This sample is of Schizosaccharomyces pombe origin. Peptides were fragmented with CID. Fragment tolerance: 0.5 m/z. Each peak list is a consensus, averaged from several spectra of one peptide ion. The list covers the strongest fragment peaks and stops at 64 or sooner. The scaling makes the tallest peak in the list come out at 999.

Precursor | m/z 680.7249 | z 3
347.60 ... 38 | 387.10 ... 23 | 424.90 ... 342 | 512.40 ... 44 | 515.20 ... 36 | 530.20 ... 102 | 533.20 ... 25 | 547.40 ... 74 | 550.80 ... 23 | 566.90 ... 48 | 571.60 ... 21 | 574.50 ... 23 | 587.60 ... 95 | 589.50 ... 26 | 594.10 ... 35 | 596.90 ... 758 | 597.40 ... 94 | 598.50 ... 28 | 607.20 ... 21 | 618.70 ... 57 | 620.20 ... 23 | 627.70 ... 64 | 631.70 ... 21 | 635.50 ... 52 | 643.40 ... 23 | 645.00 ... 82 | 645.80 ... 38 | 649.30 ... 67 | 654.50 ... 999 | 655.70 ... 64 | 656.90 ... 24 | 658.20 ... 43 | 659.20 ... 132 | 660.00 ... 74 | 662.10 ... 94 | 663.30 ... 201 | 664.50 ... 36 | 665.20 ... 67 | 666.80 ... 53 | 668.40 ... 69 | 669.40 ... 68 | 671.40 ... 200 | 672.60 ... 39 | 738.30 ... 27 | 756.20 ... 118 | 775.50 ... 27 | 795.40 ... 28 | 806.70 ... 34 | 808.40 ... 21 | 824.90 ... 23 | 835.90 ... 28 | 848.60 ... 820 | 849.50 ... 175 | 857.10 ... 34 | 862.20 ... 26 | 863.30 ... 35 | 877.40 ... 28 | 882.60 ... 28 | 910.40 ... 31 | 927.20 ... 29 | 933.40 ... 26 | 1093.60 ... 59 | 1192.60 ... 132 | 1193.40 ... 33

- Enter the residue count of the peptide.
  21 residues long.

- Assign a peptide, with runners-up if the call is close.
  1) NSNLTPPALGAGVPGPPLLVR (firm, 99%)

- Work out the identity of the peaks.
  597.40 y(5), 848.60 y(8), 424.90 y(8)++, 566.90 y(12)++, 659.20 y(14)++, 756.20 y(16)++, 530.20 b(5), 795.40 b(8), 1093.60 b(12), 1192.60 b(13), 596.90 b(13)++, 598.50 y(5) isotope, 849.50 y(8) isotope, 1193.40 b(13) isotope

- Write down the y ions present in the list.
  y5, y8, y12, y14 and y16.

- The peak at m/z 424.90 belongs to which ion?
  The ion observed at m/z 424.90 is y(8)++. It represents the last 8 residues (PGPPLLVR), charge 2+.

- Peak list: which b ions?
  b5, b8, b12 and b13.

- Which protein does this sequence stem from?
  Chromatin structure-remodeling complex subunit rsc9 (rsc9, Q9P7W8), residues 226 to 246.